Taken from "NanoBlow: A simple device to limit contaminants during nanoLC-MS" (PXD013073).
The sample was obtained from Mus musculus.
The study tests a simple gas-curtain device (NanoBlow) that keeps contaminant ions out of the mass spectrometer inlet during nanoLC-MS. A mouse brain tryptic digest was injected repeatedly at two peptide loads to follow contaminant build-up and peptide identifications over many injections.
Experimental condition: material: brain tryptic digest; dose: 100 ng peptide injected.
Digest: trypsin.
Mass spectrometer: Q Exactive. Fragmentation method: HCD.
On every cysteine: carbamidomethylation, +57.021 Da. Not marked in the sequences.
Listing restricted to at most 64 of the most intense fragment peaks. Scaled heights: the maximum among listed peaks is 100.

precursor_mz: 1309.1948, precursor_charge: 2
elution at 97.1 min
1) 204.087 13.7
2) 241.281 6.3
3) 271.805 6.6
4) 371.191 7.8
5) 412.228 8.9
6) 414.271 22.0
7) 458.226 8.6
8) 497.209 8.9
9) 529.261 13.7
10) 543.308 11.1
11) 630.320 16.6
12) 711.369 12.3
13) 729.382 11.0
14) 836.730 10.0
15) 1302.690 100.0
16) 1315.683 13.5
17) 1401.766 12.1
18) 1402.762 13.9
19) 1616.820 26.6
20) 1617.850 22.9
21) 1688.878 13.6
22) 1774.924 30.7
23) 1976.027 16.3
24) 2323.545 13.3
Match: LSAGELASLSASQ(deam)VPTALTFEEPVAK
Confidence: 80%
Observed mass: 2616.375 Da
Peak annotations:
- y4, 414.271
- y5, 543.308
- y12, 1302.690
- y13, 1401.766
- y15, 1617.850
- y16, 1688.878
- y19, 1976.027
- b5, 458.226
- b8, 729.382
- b14, 1315.683
- b8-H2O, 711.369
- internal AGEL, 371.191
- y13 isotope, 1402.762